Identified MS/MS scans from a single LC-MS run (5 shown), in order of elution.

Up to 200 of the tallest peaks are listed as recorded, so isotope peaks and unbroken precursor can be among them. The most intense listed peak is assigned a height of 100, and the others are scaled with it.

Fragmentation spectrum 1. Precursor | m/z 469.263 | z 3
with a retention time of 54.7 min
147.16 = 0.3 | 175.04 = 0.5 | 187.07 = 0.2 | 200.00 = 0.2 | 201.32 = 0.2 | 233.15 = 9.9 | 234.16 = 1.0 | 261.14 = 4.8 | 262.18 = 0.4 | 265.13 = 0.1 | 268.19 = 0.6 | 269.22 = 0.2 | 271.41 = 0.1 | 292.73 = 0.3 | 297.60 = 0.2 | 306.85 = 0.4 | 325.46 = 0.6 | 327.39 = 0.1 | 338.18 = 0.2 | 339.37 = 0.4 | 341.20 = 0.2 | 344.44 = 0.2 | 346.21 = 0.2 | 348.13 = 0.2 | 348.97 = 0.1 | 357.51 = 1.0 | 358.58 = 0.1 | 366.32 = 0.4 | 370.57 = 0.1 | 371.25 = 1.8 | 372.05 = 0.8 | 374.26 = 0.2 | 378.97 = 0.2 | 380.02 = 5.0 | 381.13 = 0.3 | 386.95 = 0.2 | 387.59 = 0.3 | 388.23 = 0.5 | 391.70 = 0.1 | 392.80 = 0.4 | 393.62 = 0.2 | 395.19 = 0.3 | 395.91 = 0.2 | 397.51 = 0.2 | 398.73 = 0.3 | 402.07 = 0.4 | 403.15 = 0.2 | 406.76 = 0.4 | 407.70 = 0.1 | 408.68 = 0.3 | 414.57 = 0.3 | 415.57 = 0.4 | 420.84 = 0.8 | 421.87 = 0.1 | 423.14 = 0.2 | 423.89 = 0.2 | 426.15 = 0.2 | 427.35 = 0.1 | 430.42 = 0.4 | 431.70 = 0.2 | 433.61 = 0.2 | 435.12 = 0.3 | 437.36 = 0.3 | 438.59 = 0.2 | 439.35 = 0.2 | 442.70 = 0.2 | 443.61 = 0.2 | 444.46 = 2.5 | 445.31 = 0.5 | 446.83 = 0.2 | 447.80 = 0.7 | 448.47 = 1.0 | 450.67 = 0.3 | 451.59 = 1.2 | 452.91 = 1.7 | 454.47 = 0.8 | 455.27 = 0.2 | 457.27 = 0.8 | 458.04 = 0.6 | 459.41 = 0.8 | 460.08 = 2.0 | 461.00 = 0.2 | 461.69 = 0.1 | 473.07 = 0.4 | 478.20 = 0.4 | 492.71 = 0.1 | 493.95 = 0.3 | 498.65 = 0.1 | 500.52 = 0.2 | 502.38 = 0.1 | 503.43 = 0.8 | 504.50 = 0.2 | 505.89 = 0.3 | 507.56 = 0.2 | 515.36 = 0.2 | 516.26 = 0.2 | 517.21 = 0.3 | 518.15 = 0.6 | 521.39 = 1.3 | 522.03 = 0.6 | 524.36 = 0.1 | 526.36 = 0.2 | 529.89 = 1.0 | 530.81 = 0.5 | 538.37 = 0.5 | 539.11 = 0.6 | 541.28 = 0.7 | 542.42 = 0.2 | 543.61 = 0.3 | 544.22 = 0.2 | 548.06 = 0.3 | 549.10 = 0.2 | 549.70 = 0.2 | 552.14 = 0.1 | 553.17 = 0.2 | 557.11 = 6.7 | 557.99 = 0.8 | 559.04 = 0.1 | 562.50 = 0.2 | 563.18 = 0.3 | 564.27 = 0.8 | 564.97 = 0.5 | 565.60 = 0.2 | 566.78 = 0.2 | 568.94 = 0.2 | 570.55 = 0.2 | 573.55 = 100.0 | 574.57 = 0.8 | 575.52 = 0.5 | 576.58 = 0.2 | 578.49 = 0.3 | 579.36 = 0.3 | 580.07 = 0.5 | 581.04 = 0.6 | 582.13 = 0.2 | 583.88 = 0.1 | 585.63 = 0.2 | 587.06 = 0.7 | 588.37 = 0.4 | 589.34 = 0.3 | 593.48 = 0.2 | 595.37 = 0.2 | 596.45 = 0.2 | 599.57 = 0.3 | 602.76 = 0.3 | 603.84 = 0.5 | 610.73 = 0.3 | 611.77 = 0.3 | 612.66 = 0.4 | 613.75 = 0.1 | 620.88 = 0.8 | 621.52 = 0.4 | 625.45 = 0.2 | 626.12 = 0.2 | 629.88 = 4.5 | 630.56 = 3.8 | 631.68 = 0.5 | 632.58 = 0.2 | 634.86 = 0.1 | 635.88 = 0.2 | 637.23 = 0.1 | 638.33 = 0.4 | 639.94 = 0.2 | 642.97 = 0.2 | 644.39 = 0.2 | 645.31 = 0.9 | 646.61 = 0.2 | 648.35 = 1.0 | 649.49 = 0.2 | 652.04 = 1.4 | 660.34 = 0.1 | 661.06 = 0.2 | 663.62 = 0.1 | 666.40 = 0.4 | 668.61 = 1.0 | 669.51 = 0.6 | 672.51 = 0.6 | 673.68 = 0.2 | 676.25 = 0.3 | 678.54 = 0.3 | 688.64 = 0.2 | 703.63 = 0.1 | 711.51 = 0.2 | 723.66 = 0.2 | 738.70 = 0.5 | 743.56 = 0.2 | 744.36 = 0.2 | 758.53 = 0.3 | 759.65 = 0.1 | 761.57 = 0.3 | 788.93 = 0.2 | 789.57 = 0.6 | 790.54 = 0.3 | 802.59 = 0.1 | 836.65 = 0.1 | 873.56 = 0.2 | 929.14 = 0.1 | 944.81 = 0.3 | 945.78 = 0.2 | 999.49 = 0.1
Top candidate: FISNADIGEIAKK (0.90)
Bond coverage: 3 of 12
Peaks accounted for: 573.55 (y11 2+), 233.15 (a2), 557.11 (b11-H2O 2+), 380.02 (y7 2+), 261.14 (b2), 629.88 (y12 2+)

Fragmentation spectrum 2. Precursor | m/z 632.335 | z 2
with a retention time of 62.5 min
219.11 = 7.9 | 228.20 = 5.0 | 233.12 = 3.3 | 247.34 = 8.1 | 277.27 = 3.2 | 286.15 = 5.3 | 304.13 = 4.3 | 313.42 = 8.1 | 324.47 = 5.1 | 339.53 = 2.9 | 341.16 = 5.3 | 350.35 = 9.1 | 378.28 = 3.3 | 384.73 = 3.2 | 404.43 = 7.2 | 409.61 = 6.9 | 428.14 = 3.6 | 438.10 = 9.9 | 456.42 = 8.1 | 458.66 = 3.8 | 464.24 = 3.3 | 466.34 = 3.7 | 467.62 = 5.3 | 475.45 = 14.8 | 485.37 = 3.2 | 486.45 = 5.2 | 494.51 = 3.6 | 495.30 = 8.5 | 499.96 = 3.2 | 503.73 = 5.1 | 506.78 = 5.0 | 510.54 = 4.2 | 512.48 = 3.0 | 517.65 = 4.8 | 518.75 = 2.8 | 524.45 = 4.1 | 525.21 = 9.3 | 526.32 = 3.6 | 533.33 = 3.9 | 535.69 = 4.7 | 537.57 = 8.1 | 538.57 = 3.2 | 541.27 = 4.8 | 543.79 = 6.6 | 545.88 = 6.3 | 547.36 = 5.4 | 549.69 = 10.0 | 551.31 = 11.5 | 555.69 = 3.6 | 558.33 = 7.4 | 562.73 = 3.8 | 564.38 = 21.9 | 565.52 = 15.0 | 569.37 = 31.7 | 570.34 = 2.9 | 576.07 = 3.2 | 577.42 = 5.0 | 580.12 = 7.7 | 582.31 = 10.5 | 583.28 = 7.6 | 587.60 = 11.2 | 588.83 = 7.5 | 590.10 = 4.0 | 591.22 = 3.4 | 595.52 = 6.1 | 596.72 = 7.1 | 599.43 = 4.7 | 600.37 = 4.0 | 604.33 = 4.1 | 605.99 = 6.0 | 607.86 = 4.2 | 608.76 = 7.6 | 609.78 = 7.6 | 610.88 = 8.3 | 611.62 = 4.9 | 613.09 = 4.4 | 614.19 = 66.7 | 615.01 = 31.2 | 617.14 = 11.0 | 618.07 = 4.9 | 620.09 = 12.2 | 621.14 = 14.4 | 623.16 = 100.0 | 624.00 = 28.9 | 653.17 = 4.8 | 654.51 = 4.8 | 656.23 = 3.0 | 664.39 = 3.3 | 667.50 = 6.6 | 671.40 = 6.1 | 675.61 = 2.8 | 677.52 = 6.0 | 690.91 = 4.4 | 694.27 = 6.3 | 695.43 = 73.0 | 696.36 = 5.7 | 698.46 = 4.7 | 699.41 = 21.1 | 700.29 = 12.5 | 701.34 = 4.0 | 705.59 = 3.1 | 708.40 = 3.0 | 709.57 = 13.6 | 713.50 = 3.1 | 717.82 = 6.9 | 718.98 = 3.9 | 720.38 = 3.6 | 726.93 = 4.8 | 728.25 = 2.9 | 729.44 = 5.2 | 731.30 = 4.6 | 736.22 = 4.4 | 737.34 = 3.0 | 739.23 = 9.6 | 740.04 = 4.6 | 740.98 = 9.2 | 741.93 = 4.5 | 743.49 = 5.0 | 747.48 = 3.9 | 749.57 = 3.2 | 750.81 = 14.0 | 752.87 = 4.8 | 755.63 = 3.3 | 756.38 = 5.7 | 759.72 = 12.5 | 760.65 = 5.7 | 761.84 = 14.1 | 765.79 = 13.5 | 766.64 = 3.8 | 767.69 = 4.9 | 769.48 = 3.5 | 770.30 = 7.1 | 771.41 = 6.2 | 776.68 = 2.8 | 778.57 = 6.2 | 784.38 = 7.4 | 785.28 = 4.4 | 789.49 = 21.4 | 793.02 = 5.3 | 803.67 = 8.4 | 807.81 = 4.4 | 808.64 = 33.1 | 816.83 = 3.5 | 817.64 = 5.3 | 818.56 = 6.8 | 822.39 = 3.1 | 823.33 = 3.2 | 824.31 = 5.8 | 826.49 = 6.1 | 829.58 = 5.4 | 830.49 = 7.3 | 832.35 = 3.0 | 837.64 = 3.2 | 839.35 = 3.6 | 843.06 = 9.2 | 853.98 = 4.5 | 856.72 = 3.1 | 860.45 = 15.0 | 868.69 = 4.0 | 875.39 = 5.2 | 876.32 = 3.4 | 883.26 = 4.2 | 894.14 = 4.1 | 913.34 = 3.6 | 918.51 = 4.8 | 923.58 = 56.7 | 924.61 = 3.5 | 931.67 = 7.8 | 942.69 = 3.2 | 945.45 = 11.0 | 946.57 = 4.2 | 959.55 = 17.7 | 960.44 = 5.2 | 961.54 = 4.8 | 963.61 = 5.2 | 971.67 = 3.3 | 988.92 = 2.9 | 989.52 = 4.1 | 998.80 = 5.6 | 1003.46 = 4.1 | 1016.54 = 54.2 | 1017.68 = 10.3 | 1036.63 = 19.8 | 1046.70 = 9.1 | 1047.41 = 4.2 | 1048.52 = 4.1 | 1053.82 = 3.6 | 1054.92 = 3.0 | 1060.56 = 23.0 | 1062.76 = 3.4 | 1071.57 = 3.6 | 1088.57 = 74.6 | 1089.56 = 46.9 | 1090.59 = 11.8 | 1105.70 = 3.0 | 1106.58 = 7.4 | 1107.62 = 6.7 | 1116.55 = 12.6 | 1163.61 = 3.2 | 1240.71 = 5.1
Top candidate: AGVLDIGYAEAGK (0.99)
Bond coverage: 8 of 12
Peaks accounted for: 623.16 (prec-H2O 2+), 695.43 (y7), 923.58 (y9), 808.64 (y8), 569.37 (b6), 1060.56 (b11), 789.49 (b8), 1036.63 (y10), 860.45 (b9), 475.45 (y5), 551.31 (b6-H2O), 456.42 (b5), 313.42 (a4), 696.36 (y7 M+1), 228.20 (b3), 989.52 (b10), 924.61 (y9 M+1), 570.34 (b6 M+1)

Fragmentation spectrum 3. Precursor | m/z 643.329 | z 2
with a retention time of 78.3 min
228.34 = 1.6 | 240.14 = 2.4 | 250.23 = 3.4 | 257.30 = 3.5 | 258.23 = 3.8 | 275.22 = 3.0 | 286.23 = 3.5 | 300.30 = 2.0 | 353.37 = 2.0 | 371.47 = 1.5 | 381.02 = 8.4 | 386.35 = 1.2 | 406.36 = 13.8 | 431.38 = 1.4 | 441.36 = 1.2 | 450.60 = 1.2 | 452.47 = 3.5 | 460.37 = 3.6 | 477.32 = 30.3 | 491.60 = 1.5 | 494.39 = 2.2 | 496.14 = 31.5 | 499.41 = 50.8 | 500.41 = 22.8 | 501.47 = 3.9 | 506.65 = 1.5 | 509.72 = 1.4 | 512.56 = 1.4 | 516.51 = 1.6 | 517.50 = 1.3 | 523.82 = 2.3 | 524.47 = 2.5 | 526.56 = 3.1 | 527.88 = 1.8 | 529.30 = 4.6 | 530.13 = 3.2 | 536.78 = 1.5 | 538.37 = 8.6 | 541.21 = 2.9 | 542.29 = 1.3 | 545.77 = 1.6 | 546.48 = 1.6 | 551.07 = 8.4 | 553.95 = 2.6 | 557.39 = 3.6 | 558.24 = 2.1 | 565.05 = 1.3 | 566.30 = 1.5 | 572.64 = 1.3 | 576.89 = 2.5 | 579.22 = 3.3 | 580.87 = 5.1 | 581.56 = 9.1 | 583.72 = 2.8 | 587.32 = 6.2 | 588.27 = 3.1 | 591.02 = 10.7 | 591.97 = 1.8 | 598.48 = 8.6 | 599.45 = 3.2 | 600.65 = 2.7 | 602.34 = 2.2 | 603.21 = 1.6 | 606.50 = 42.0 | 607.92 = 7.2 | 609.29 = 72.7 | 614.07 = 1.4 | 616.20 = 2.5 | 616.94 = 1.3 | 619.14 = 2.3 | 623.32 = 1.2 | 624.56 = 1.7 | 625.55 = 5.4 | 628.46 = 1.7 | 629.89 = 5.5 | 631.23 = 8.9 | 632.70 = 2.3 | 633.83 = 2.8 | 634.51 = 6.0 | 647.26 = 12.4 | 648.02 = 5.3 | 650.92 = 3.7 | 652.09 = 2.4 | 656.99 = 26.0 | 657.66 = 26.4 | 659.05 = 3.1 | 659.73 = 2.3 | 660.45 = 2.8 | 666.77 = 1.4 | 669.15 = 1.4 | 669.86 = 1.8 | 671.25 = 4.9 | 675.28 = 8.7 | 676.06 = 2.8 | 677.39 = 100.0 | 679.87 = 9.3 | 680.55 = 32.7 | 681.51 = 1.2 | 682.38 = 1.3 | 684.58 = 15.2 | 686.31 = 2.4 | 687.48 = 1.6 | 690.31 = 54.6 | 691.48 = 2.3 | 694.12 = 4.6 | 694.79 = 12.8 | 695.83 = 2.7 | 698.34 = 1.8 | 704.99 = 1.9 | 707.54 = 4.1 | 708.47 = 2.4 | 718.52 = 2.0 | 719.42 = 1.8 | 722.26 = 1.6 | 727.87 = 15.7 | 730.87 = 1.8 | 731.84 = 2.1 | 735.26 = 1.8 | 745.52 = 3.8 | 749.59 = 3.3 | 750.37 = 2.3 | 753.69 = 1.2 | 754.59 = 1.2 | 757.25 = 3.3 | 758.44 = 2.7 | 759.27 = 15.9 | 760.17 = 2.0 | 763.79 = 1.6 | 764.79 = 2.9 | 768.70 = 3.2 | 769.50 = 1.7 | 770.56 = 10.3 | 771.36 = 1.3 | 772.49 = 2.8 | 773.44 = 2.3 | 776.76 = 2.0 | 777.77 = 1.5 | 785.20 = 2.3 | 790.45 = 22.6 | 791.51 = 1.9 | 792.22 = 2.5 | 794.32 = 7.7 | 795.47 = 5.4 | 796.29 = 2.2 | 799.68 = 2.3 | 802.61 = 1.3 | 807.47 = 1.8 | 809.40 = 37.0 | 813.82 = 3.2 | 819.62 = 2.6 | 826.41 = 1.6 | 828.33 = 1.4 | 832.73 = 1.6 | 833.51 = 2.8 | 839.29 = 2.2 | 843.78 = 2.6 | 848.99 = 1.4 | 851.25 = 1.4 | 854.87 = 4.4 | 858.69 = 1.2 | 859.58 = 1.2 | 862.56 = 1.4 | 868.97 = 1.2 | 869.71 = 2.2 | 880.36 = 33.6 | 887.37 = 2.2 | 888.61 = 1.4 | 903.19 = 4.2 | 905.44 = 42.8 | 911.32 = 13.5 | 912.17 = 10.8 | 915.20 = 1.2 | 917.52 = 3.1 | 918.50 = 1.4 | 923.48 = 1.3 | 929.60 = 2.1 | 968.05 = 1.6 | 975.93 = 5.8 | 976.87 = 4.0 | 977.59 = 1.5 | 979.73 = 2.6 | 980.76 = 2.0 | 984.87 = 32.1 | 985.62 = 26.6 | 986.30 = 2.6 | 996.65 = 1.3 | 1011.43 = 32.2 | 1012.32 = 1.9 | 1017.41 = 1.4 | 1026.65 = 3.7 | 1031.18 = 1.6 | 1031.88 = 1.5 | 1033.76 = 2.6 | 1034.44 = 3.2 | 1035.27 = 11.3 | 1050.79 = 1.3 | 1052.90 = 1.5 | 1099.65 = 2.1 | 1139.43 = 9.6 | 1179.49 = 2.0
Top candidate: [Gln->pyro-Glu]-QVGLDIAEAMQK (0.99)
Bond coverage: 9 of 11
Peaks accounted for: 677.39 (y6), 609.29 (b6), 905.44 (y8), 606.50 (y5), 809.40 (b8), 880.36 (b9), 680.55 (b7), 1011.43 (b10), 496.14 (b5), 477.32 (y4), 790.45 (y7), 406.36 (y3), 1139.43 (b11), 538.37 (y10 2+), 381.02 (b4), 250.23 (b3-H2O), 275.22 (y2), 240.14 (a3), 791.51 (y7 M+1), 1012.32 (b10 M+1), 681.51 (b7 M+1)

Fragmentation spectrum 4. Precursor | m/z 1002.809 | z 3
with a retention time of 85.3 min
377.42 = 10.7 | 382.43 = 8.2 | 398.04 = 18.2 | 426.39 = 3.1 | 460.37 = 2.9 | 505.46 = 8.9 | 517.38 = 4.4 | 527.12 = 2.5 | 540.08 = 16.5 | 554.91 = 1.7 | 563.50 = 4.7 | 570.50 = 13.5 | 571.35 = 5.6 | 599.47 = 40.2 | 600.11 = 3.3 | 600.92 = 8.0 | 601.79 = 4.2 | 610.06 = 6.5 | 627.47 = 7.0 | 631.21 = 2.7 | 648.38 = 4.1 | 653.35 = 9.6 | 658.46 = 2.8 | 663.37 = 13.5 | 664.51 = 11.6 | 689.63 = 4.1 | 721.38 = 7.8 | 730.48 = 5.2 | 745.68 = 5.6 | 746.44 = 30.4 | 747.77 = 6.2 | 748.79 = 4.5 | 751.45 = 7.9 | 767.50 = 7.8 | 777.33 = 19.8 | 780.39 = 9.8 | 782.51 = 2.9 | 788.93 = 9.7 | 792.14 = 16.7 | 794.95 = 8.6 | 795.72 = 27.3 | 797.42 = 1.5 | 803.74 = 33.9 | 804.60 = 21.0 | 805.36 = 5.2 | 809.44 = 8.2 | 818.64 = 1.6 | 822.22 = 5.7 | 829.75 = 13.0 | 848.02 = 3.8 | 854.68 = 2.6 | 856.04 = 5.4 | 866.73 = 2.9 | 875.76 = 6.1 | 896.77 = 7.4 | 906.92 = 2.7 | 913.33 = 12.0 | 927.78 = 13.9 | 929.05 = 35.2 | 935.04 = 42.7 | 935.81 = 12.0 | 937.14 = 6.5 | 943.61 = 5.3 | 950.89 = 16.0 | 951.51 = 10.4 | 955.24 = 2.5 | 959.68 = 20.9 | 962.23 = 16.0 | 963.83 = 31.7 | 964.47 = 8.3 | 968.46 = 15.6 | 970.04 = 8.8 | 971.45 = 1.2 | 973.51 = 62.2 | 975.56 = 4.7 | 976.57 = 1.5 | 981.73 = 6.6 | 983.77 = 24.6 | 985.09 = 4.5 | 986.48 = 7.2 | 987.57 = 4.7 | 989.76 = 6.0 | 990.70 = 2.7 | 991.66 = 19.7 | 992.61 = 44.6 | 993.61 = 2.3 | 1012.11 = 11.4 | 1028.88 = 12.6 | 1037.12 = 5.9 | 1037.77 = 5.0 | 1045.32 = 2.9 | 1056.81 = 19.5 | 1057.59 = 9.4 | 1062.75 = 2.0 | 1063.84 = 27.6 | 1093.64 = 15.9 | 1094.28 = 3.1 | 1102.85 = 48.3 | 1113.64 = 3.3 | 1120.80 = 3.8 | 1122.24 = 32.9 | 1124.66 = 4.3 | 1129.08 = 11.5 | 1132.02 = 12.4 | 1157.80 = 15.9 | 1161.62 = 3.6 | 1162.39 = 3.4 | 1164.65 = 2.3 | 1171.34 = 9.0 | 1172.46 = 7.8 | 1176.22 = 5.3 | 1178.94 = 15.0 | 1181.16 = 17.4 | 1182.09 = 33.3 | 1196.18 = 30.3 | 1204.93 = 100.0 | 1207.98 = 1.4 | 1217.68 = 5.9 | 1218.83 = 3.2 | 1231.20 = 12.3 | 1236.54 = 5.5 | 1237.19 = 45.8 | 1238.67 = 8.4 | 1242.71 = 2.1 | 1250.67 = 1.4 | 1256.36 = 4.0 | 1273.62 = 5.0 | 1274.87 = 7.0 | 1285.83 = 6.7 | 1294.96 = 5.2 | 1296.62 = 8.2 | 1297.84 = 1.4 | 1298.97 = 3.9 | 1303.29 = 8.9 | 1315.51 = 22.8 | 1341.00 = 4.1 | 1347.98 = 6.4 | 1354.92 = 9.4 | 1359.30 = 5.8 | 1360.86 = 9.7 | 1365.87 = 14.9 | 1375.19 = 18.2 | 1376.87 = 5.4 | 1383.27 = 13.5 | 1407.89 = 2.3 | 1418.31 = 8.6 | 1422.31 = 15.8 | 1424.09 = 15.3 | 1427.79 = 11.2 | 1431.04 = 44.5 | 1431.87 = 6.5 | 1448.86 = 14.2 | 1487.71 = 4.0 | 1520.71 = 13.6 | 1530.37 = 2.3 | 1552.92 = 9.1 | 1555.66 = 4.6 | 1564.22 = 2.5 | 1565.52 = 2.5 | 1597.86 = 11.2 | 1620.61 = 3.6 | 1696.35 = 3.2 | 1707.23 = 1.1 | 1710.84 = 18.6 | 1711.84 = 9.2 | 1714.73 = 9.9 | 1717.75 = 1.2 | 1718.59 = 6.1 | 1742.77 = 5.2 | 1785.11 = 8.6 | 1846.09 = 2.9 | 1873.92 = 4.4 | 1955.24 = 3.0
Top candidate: ADNPWNKYVEGGSYEYAAGMGFPELIK (0.99)
Bond coverage: 11 of 26
Peaks accounted for: 1204.93 (b22 2+), 1102.85 (b20 2+), 1431.04 (b26 2+), 599.47 (y5), 803.74 (y7), 1122.24 (b21-H2O 2+), 746.44 (y6), 804.60 (y7 M+1), 991.66 (y9), 1710.84 (b15), 1093.64 (b20-H2O 2+), 1711.84 (b15 M+1), 794.95 (y14 2+), 809.44 (b7-NH3), 1217.68 (b10), 1037.12 (b19 2+), 856.04 (b15 2+), 1873.92 (b16), 1218.83 (b10 M+1), 1062.75 (y10)

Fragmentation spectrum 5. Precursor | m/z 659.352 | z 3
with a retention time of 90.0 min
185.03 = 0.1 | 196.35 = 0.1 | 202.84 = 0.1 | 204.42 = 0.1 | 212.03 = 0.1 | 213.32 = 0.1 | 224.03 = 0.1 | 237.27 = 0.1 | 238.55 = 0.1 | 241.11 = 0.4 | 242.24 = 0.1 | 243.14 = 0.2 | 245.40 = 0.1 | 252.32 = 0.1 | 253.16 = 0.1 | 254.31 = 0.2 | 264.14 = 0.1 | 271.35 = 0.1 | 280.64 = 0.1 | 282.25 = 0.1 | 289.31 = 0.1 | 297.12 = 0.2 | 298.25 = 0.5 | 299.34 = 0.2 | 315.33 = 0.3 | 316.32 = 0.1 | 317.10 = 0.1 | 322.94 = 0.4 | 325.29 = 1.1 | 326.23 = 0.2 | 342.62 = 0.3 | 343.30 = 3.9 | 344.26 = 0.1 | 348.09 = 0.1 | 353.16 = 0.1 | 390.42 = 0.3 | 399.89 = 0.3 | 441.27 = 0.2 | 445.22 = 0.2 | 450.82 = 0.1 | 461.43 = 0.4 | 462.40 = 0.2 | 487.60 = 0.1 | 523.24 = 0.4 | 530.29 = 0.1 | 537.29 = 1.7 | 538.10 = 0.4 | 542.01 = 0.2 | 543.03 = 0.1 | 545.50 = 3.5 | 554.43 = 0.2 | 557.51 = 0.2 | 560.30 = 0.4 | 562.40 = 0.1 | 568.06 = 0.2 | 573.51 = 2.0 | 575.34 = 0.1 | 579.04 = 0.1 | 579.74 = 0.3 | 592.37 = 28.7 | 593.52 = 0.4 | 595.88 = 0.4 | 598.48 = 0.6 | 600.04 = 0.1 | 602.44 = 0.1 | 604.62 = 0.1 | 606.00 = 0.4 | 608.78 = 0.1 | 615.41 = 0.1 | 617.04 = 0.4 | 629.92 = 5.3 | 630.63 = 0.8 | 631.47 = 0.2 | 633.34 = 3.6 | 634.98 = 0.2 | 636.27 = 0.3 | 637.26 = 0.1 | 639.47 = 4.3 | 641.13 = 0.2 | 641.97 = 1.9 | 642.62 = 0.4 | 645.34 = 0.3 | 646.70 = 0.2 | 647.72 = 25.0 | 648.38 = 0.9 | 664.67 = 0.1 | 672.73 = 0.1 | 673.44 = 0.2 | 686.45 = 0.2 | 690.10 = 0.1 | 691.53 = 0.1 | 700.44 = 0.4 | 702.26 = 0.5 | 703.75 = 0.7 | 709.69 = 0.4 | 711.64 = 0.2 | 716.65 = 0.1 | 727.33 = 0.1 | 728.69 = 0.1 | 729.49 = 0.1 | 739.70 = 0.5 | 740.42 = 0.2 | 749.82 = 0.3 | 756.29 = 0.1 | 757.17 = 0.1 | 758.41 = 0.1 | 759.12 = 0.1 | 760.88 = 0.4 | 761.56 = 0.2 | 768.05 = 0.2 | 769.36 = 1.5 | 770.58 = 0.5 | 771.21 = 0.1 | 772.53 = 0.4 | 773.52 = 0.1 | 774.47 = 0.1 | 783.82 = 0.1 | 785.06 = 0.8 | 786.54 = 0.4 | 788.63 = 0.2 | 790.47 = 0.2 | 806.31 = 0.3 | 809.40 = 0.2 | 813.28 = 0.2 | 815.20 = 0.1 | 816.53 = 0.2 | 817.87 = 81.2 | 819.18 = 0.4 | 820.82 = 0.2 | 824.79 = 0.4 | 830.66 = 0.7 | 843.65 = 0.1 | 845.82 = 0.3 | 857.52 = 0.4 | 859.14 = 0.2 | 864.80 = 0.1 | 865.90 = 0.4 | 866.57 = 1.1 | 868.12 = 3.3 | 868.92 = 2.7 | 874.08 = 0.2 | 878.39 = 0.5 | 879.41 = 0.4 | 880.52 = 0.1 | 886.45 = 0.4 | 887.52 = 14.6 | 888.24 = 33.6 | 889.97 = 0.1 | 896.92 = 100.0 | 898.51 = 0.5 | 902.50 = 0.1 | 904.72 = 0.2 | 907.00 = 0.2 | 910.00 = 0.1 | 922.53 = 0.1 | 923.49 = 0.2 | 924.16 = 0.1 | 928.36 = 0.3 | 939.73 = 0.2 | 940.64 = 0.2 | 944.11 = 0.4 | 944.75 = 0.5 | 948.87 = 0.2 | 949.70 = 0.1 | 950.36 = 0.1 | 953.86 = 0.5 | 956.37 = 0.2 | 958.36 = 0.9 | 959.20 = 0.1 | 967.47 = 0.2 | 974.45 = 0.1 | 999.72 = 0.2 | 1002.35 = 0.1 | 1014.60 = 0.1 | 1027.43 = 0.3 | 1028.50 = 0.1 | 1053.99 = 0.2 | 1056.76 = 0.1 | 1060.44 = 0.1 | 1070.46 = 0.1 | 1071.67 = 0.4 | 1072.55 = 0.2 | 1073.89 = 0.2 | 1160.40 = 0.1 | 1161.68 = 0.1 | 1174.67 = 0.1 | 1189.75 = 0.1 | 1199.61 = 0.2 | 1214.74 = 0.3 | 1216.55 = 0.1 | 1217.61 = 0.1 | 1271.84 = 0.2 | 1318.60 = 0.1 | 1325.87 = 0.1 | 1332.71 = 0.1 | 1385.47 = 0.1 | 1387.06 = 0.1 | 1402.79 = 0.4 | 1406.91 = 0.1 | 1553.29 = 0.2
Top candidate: ALGTPMFADAIKEAVAWGK (0.90)
Bond coverage: 5 of 18; Organism: Rhizobium leguminosarum
Peaks accounted for: 896.92 (y17 2+), 817.87 (y15 2+), 888.24 (y8), 592.37 (y17-H2O 3+ or y17-NH3 3+), 629.92 (y12 2+), 343.30 (b4), 868.12 (y16 2+)

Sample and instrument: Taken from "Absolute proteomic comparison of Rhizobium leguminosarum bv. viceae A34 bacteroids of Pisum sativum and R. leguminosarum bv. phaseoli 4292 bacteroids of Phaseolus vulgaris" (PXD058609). Sample conditions: material: root nodule bacteroids. The proteins underwent trypsin digestion. Mass spectrometer: LTQ Orbitrap. Fragmentation method: CID. MS2 resolution: low (0.5 m/z tolerance).